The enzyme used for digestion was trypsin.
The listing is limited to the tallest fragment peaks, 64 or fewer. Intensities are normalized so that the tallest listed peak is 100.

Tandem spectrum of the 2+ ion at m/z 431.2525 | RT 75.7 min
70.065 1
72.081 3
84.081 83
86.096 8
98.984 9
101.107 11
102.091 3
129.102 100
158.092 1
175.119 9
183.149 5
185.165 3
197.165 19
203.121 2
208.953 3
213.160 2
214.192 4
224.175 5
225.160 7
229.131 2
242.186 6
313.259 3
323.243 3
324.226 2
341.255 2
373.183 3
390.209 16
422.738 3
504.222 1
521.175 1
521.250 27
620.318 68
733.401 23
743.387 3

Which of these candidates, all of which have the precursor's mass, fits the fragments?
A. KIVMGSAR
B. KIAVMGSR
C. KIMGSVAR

A, peptide KIVMGSAR.

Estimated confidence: 0.99
Matched peaks:
m/z 84.081: imm. K-NH3
m/z 620.318: y6
m/z 521.250: y5
m/z 733.401: y7
m/z 390.209: y4
m/z 101.107: a1
m/z 175.119: y1
m/z 86.096: imm. L/I
m/z 225.160: b2-NH3
m/z 242.186: b2
m/z 224.175: b2-H2O
m/z 214.192: a2
m/z 185.165: int(IV-CO)
m/z 422.738: prec-NH3++
m/z 323.243: b3-H2O
m/z 373.183: y4-NH3
m/z 72.081: imm. V
m/z 313.259: a3
m/z 341.255: b3
m/z 213.160: int(IV)
m/z 324.226: b3-NH3
m/z 229.131: y2-NH3
m/z 504.222: y5-NH3
m/z 158.092: y1-NH3